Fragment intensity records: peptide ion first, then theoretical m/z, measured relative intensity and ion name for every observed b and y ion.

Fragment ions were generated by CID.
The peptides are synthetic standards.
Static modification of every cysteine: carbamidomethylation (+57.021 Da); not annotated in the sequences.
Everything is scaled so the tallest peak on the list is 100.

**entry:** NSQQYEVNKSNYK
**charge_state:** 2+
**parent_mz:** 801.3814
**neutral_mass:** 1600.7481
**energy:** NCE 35
(310.176 | 14) "y2"
(330.141 | 11) "b3"
(424.219 | 10) "y3"
(458.199 | 24) "b4"
(511.251 | 56) "y4"
(572.785 | 6) "y9 2+"
(589.775 | 8) "b10 2+"
(621.263 | 34) "b5"
(636.815 | 13) "y10 2+"
(639.346 | 18) "y5"
(700.844 | 8) "y11 2+"
(728.329 | 15) "b12 2+"
(744.360 | 59) "y12 2+"
(750.305 | 24) "b6"
(753.389 | 100) "y6"
(849.374 | 15) "b7"
(852.457 | 64) "y7"
(963.417 | 11) "b8"
(981.500 | 77) "y8"
(1091.512 | 10) "b9"
(1144.563 | 87) "y9"
(1178.544 | 6) "b10"
(1272.622 | 23) "y10"
(1292.587 | 12) "b11"
(1400.680 | 11) "y11"
(1455.650 | 15) "b12"

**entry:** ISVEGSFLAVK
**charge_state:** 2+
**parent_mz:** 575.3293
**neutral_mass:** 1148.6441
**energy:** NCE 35
(201.123 | 17) "b2"
(246.181 | 8) "y2"
(289.189 | 1) "y5 2+"
(300.192 | 3) "b3"
(317.218 | 12) "y3"
(361.216 | 1) "y7 2+"
(425.737 | 1) "y8 2+"
(429.234 | 24) "b4"
(430.302 | 11) "y4"
(475.271 | 44) "y9 2+"
(486.256 | 3) "b5"
(518.787 | 6) "y10 2+"
(664.403 | 19) "y6"
(720.356 | 2) "b7"
(721.424 | 100) "y7"
(833.440 | 5) "b8"
(850.467 | 84) "y8"
(904.477 | 4) "b9"
(949.535 | 72) "y9"
(1003.546 | 8) "b10"
(1036.567 | 27) "y10"

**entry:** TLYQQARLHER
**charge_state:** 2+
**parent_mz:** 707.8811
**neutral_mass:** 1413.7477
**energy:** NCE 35
(215.139 | 4) "b2"
(304.162 | 9) "y2"
(378.202 | 3) "b3"
(391.225 | 7) "y6 2+"
(431.233 | 1) "b7 2+"
(441.220 | 20) "y3"
(455.254 | 3) "y7 2+"
(506.261 | 14) "b4"
(519.284 | 7) "y8 2+"
(554.305 | 42) "y4"
(556.304 | 13) "b9 2+"
(600.815 | 17) "y9 2+"
(620.825 | 18) "b10 2+"
(634.320 | 12) "b5"
(657.357 | 7) "y10 2+"
(710.406 | 1) "y5"
(781.443 | 4) "y6"
(861.458 | 29) "b7"
(909.501 | 22) "y7"
(974.542 | 18) "b8"
(1037.560 | 3) "y8"
(1111.601 | 31) "b9"
(1200.623 | 2) "y9"
(1240.643 | 100) "b10"
(1313.707 | 1) "y10"

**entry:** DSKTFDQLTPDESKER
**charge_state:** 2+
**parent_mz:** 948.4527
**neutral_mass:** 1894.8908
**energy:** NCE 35
(304.162 | 1) "y2"
(331.161 | 1) "b3"
(432.209 | 4) "b4"
(432.257 | 4) "y3"
(468.227 | 1) "b8 2+"
(481.233 | 1) "y8 2+"
(519.289 | 12) "y4"
(567.277 | 1) "b10 2+"
(579.277 | 6) "b5"
(601.804 | 1) "y10 2+"
(648.331 | 37) "y5"
(659.318 | 2) "y11 2+"
(689.312 | 1) "b12 2+"
(694.304 | 30) "b6"
(732.828 | 3) "b13 2+"
(732.852 | 3) "y12 2+"
(763.358 | 6) "y6"
(783.376 | 24) "y13 2+"
(796.876 | 3) "b14 2+"
(822.363 | 4) "b7"
(847.423 | 10) "y14 2+"
(860.411 | 100) "y7"
(861.397 | 43) "b15 2+"
(935.447 | 4) "b8"
(961.458 | 42) "y8"
(1036.495 | 15) "b9"
(1074.543 | 23) "y9"
(1133.547 | 2) "b10"
(1202.601 | 46) "y10"
(1248.574 | 17) "b11"
(1317.628 | 18) "y11"
(1377.617 | 5) "b12"
(1464.649 | 15) "b13"
(1464.697 | 15) "y12"
(1565.744 | 10) "y13"
(1592.744 | 2) "b14"
(1693.839 | 1) "y14"
(1721.786 | 3) "b15"